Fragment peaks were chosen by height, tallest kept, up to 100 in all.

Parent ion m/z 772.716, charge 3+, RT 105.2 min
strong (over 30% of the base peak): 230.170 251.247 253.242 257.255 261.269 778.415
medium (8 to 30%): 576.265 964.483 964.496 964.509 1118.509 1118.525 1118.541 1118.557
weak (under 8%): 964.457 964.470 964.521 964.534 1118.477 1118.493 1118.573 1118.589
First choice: [+229.1629]-DAC[+57.0215]VTVGEGPHWDEASK[+229.1629]
Assignment confidence: probable
Mods: a TMT 6/10/11-plex tag on the N-terminus, carbamidomethylation on C3 and a TMT 6/10/11-plex tag on K17
Elemental formula: C94[13C]8H156N24[15N]2O33S
Monoisotopic mass: 2315.1258 Da
Share of listed intensity explained: 28%
Cleavages seen: 4 of 16
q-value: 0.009
From protein: Regucalcin (MGAL_10B087302, A0A8B6HEL4)
Protein's organism: Mytilus galloprovincialis
Residues whose order the peaks leave open: D1-C3, V4-G9, P10-H11, D13-K17
Peak annotations: 230.170: intact tag, 778.415: y5, 576.265: b3, 1118.541: b9, 964.496: y6

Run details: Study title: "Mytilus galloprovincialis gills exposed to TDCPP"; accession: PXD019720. Derived from Mytilus galloprovincialis. Digestion of the proteins employed trypsin. Instrument used: LTQ Orbitrap Elite.